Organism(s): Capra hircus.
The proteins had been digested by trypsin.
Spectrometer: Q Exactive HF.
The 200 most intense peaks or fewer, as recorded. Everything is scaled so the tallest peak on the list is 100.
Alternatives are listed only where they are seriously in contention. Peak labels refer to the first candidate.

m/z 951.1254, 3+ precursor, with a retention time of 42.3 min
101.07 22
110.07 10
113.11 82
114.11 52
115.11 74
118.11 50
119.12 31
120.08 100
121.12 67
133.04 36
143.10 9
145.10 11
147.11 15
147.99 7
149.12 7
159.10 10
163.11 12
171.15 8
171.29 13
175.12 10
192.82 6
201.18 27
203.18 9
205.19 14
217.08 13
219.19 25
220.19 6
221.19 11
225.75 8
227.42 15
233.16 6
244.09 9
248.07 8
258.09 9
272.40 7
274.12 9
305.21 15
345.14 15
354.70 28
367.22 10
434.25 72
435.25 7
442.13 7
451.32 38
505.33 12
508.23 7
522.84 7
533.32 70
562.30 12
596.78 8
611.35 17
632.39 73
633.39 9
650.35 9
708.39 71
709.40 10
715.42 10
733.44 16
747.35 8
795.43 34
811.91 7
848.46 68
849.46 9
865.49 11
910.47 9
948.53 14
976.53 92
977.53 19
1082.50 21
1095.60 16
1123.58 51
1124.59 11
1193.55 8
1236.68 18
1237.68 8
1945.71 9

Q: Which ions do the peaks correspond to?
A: y(1) (451.32), y(2) (611.35), y(3) (708.39), y(3)(2+) (354.70), y(4) (795.43), y(5) (910.47), y(7) (1082.50), b(1) (434.25), b(2) (533.32), b(3) (632.39), b(4) (733.44), b(5) (848.46), b(6) (976.53), b(7) (1123.58), b(8) (1236.68), y(8)-NH3 (1193.55), y(8)-H2O(2+) (596.78), b(4)-H2O (715.42), a(2) (505.33), a(6) (948.53), internal TD (217.08), internal DQ (244.09), internal C(cam)S (248.07), internal LC(cam) (274.12), internal TDQ (345.14), imm Q (101.07), imm C(cam) (133.04), whole tag (305.21), reporter ion (113.11), reporter ion (114.11), reporter ion (115.11), reporter ion (118.11), reporter ion (119.12), reporter ion (121.12), b(1)+i (435.25), b(3)+i (633.39), y(3)+i (709.40), b(5)+i (849.46), b(6)+i (977.53), b(8)+i (1237.68)

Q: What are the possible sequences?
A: (itraq8)-EVVTDQFLC(cam)SGTQGDDSPC(cam)K(itraq8) (99%)

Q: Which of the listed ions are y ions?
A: y1, y2, y3, y4, y5 and y7.

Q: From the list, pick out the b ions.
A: b1, b2, b3, b4, b5, b6, b7 and b8.